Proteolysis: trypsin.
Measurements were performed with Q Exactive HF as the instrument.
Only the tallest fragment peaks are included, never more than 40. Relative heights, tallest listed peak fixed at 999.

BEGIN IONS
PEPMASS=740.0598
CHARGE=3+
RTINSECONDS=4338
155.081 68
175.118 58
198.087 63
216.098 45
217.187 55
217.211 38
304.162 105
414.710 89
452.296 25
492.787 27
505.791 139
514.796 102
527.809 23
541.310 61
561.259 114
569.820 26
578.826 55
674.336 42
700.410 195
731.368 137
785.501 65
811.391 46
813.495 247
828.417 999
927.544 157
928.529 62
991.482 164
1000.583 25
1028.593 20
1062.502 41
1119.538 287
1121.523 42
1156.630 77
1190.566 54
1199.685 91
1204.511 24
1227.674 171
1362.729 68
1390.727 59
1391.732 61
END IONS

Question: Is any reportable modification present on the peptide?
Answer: None.

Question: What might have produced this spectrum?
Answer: RPVVTFINTAGAYPGIGAEER
Posterior probability: 0.99

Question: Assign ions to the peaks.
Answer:
ion	m/z
internal PG	155.081
y1	175.118
internal NT-H2O	198.087
internal NT	216.098
y2	304.162
y8++	414.710
b4	452.296
b9-H2O++	505.791
b9++	514.796
b10-H2O++	541.310
y5	561.259
b11-H2O++	569.820
b11++	578.826
y6	674.336
b6	700.410
y7	731.368
a7	785.501
y8-NH3	811.391
b7	813.495
y8	828.417
b8	927.544
y9	991.482
a9	1000.583
b9	1028.593
y10	1062.502
y11	1119.538
b11	1156.630
y12	1190.566
a12	1199.685
b12	1227.674
b13	1390.727
b13 13C	1391.732